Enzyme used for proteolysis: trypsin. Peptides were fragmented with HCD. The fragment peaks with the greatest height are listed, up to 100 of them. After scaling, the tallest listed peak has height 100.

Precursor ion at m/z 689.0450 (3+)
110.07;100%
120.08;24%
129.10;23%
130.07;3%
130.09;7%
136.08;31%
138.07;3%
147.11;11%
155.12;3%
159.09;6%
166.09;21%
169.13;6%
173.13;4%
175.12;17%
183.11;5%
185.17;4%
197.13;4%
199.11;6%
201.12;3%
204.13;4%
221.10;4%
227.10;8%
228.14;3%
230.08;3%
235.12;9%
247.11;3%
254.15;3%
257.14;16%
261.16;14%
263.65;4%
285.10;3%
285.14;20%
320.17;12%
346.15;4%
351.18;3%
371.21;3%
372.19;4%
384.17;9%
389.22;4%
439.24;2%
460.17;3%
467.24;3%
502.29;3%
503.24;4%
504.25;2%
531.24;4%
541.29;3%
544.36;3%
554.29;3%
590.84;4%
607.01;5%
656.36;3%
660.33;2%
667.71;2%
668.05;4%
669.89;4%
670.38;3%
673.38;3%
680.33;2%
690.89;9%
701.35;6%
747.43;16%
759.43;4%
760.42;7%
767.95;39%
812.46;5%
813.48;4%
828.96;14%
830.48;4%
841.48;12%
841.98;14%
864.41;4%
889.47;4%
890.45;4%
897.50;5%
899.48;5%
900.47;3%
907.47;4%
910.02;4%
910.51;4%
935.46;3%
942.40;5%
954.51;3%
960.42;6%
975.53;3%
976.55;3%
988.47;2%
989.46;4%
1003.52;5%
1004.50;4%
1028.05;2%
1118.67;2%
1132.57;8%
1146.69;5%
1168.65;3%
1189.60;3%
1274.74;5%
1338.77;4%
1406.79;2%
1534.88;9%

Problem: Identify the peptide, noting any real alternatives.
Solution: VM[Oxidation]HFPVGILRPNWLQGGK (99%)

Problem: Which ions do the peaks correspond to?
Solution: 147.11 = y1, 204.13 = y2, 261.16 = y3, 389.22 = y4, 899.48 = y8, 1338.77 = y12, 669.89 = y12^2+, 1534.88 = y14, 767.95 = y14^2+, 841.48 = y15^2+, 910.02 = y16^2+, 607.01 = y16^3+, 247.11 = b2, 384.17 = b3, 531.24 = b4, 129.10 = y1-18, 130.09 = y1-17, 371.21 = y4-18, 372.19 = y4-17, 759.43 = y14-17^2+, 183.11 = b2-64, 320.17 = b3-64, 467.24 = b4-64, 667.71 = p-64^3+, 254.15 = int PVG, 554.29 = int RPNW, 110.07 = immonium H, 120.08 = immonium F, 159.09 = immonium W, 668.05 = p-64^3+ isotope, 841.98 = y15^2+ isotope